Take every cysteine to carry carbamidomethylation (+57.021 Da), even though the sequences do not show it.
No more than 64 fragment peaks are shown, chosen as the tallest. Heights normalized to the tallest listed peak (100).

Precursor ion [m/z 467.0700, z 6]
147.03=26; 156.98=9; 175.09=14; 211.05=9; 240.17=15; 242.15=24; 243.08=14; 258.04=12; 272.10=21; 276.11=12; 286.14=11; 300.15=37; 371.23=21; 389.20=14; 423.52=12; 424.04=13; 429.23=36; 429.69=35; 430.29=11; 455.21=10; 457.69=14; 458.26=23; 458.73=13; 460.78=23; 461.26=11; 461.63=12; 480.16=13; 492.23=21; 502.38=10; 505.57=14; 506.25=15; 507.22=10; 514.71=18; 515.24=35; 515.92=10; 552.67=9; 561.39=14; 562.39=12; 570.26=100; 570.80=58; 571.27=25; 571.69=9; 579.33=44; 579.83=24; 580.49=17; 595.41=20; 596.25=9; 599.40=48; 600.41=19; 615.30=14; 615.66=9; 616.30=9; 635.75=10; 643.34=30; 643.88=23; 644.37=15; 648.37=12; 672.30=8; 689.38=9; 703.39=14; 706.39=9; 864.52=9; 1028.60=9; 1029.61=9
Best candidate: SPVSLDDSDIEARLNSWNLGIENPR 45%; else LEQGEPLWTLEDEIHSPAHPEIEK 5%
Explained peaks for the leading candidate:
147.03=26 ?; 156.98=9 ?; 175.09=14 y1; 211.05=9 ?; 240.17=15 ?; 242.15=24 ?; 243.08=14 ?; 258.04=12 ?; 272.10=21 y2; 276.11=12 ?; 286.14=11 ?; 300.15=37 b6^2; 371.23=21 b4; 389.20=14 ?; 423.52=12 ?; 424.04=13 ?; 429.23=36 ?; 429.69=35 ?; 430.29=11 ?; 455.21=10 ?; 457.69=14 ?; 458.26=23 ?; 458.73=13 ?; 460.78=23 ?; 461.26=11 ?; 461.63=12 ?; 480.16=13 ?; 492.23=21 ?; 502.38=10 ?; 505.57=14 ?; 506.25=15 ?; 507.22=10 ?; 514.71=18 ?; 515.24=35 y4; 515.92=10 ?; 552.67=9 ?; 561.39=14 ?; 562.39=12 ?; 570.26=100 ?; 570.80=58 ?; 571.27=25 ?; 571.69=9 ?; 579.33=44 ?; 579.83=24 ?; 580.49=17 ?; 595.41=20 ?; 596.25=9 ?; 599.40=48 b6; 600.41=19 b6 M+1; 615.30=14 b12^2; 615.66=9 ?; 616.30=9 ?; 635.75=10 ?; 643.34=30 ?; 643.88=23 ?; 644.37=15 ?; 648.37=12 ?; 672.30=8 ?; 689.38=9 ?; 703.39=14 ?; 706.39=9 ?; 864.52=9 ?; 1028.60=9 ?; 1029.61=9 ?

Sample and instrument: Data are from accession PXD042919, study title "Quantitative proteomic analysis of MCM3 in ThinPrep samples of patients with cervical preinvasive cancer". The analysed material came from Homo sapiens. The sample: material: cervical cytology cells (ThinPrep liquid-based sample); method: Orbitrap Fusion, DDA. enzyme=trypsin. Low-resolution MS/MS; allow 0.5 m/z on fragment masses.